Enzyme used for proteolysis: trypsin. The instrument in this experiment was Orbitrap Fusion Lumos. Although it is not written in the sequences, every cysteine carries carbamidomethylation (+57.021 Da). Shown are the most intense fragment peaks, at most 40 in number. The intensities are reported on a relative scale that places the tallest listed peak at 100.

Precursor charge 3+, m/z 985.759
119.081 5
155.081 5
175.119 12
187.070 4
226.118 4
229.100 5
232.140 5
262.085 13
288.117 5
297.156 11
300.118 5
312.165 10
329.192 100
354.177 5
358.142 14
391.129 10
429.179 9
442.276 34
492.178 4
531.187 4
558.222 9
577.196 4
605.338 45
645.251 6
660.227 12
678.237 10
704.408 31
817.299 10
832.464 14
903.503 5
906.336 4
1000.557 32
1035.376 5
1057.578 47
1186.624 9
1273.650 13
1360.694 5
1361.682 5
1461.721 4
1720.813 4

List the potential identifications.
TCETGEPMEAESGDTSSEGPAQVYLPGR (very high)

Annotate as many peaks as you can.
y1 175.119 | y2 232.140 | y3 329.192 | y4 442.276 | y5 605.338 | y6 704.408 | y7 832.464 | y8 903.503 | y9 1000.557 | y10 1057.578 | y11 1186.624 | y12 1273.650 | y13 1360.694 | y14 1461.721 | y17 1720.813 | b2 262.085 | b3 391.129 | b4 492.178 | b6 678.237 | b8 906.336 | b9 1035.376 | y3-17 312.165 | b5-18 531.187 | b6-18 660.227 | internal GP 155.081 | internal GE 187.070 | internal GPA 226.118 | internal PM 229.100 | internal ETG 288.117 | internal PAQ 297.156 | internal GPAQ 354.177 | internal EPM 358.142 | internal PMEA 429.179 | internal PMEAE 558.222 | internal PMEAES 645.251

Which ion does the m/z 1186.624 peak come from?
The m/z 1186.624 peak is y11, meaning the last 11 residues (EGPAQVYLPGR), charge 1+.